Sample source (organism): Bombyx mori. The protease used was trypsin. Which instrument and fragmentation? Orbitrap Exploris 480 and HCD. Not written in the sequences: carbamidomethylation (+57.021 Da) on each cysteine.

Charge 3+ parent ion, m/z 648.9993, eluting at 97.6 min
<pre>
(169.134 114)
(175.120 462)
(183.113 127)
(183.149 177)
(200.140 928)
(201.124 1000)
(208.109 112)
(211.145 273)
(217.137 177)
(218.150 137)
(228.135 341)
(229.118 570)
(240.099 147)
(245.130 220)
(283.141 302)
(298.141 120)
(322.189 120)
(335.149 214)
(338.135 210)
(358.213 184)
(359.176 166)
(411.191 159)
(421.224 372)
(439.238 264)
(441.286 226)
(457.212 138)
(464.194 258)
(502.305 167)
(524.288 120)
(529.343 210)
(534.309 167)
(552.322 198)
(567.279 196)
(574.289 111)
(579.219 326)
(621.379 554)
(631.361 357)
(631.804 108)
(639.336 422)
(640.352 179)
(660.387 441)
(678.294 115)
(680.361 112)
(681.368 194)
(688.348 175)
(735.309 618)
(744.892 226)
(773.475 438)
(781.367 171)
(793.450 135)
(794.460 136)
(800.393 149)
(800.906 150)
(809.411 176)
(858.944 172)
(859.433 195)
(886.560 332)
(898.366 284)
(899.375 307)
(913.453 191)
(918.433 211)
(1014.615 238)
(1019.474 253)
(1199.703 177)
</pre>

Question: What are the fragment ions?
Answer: y1 +R at 175.120; y6 at 781.367; y7 +H at 918.433; y8 +T at 1019.474; y9^2 +K at 574.289; y10^2 +D at 631.804; y11^2 +L at 688.348; y12^2 +L at 744.892; y13^2 +E at 809.411; y14^2 +V at 858.944; b2 +DI at 229.118; y13-H2O^2 at 800.393; y13-NH3^2 at 800.906; a2 at 201.124

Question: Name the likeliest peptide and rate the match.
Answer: DIVELLDKTHAQMFER
Confidence in the match: 99%
Also possible: none in contention

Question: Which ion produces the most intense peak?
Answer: Peak at m/z 201.124, assigned a2: the first 2 residues (DI), charge 1+, minus CO.

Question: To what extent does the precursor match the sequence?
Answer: m/z (calc) = 648.9998; error = -0.7 ppm.